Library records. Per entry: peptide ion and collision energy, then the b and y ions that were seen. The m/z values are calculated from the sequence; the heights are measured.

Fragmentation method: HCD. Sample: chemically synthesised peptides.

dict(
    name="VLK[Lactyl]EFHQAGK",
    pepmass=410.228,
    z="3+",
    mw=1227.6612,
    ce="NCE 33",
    mz=[147.1128, 204.1343, 213.1598, 270.6481, 275.1714, 344.1823, 403.2299, 408.7036, 413.2758, 508.7616, 540.2889, 565.3036, 687.3573, 816.3999, 1016.5160],
    abundance=[44.7, 76.5, 33.2, 17.4, 63.9, 10.1, 74.7, 3.1, 9.6, 81.0, 79.5, 15.6, 88.2, 100.0, 28.8],
    label=["y1", "y2", "b2", "y5(2+)", "y3", "y6(2+)", "y4", "y7(2+)", "b3", "y8(2+)", "y5", "y9(2+)", "y6", "y7", "y8"]
)

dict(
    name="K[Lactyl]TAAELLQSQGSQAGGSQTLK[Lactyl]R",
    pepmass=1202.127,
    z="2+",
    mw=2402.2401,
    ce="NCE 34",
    mz=[175.1190, 302.1711, 373.2082, 375.2350, 444.2453, 488.3191, 573.2878, 589.3668, 686.3719, 717.4254, 799.4560, 804.4574, 861.4789, 918.5003, 927.5146, 989.5374, 1014.5466, 1117.5961, 1204.6281, 1261.6495, 1286.6587, 1389.7081, 1476.7401, 1604.7987, 1717.8827, 1830.9668, 1960.0094],
    abundance=[23.9, 18.4, 33.2, 17.6, 16.2, 13.0, 21.8, 14.6, 15.9, 9.0, 9.6, 9.1, 17.1, 61.1, 5.4, 43.5, 2.3, 15.8, 25.2, 83.3, 2.4, 42.8, 100.0, 61.6, 44.5, 20.8, 6.7],
    label=["y1", "b2", "b3", "y2", "b4", "y3", "b5", "y4", "b6", "y5", "b7", "y6", "y7", "y8", "b8", "y9", "b9", "y10", "y11", "y12", "b12", "y13", "y14", "y15", "y16", "y17", "y18"]
)

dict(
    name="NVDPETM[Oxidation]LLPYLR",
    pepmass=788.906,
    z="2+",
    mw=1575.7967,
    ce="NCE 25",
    mz=[175.1190, 214.1186, 288.2030, 329.1456, 451.2664, 511.7888, 548.3191, 555.2409, 624.8365, 656.2886, 661.4032, 682.3500, 774.4872, 803.3240, 916.4081, 921.5226, 1022.5703, 1029.4921, 1151.6129, 1248.6656, 1363.6926],
    abundance=[5.0, 35.0, 2.0, 22.0, 2.0, 2.0, 71.0, 2.0, 100.0, 2.0, 13.0, 34.0, 7.0, 2.0, 5.0, 6.0, 9.0, 12.0, 3.0, 36.0, 21.0],
    label=["y1", "b2", "y2", "b3", "y3", "y8(2+)", "y4", "b5", "y10(2+)", "b6", "y5", "y11(2+)", "y6", "b7", "b8", "y7", "y8", "b9", "y9", "y10", "y11"]
)

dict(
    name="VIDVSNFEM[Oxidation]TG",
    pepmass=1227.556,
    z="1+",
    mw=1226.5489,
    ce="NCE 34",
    mz=[177.0870, 213.1598, 324.1224, 328.1867, 427.2551, 453.1650, 514.2871, 600.2334, 775.3985],
    abundance=[7.0, 25.0, 22.0, 100.0, 15.0, 5.0, 6.0, 4.0, 11.0],
    label=["y2", "b2", "y3", "b3", "b4", "y4", "b5", "y5", "b7"]
)